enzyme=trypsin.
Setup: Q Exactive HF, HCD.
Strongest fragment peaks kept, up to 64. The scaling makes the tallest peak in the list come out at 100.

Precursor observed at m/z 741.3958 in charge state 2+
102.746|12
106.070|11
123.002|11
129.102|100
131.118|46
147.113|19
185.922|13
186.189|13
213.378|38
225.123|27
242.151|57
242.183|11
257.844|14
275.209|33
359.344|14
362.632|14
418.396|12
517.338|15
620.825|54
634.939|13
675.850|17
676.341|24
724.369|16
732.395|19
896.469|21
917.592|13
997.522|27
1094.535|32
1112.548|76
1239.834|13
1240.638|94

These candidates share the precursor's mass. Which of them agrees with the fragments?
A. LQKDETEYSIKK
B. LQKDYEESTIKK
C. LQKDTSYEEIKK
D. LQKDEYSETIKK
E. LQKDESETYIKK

It is C, LQKDTSYEEIKK. Ion matches (b and y): 7 for A, 7 for B, 9 for C, 7 for D and 7 for E.

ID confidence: 99%
What each peak is:
147.113	y1
275.209	y2
517.338	y4
896.469	y7
997.522	y8
1112.548	y9
1240.638	y10
620.825	y10^2
242.151	b2
129.102	y1-H2O
1094.535	y9-H2O
675.850	y11-H2O^2
676.341	y11-NH3^2
225.123	b2-NH3
732.395	precursor-H2O^2